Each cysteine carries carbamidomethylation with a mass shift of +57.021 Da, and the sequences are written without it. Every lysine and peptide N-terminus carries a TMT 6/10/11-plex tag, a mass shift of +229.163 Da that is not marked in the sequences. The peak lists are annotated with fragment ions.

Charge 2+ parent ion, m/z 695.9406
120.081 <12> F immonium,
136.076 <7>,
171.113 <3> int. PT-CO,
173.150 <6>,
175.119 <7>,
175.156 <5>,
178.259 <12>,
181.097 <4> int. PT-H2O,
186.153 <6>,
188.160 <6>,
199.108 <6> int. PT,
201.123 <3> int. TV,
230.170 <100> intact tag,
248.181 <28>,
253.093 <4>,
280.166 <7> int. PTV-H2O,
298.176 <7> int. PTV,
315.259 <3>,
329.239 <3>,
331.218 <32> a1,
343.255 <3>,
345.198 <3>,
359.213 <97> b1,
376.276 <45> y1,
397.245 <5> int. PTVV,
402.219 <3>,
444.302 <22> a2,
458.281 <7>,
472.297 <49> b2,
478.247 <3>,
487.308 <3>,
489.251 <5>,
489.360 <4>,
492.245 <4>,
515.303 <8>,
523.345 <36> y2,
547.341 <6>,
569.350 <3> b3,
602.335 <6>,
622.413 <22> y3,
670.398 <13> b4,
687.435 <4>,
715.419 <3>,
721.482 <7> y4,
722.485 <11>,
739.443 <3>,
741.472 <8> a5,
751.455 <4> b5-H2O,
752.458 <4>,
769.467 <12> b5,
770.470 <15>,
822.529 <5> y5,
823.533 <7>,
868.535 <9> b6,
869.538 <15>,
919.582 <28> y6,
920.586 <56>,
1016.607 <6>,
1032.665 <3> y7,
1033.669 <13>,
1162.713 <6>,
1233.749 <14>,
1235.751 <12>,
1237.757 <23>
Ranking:
* ELPTVVFK [99%]
Elemental formula: C61[13C]8H113N11[15N]2O16; Error: +2.1 ppm; Bond coverage: 7 of 7; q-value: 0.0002; Species: Cricetulus griseus

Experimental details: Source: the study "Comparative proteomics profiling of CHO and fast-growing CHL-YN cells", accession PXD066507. The sample was obtained from Cricetulus griseus. Experimental condition: tmt channels: CHO-K1-IgG cells, CHL-YN-IgG cells, lung tissue (triplicates); fraction: 12. Cleavage enzyme: trypsin. The peptide ions were fragmented by HCD; the mass spectrometer was Orbitrap Fusion Lumos.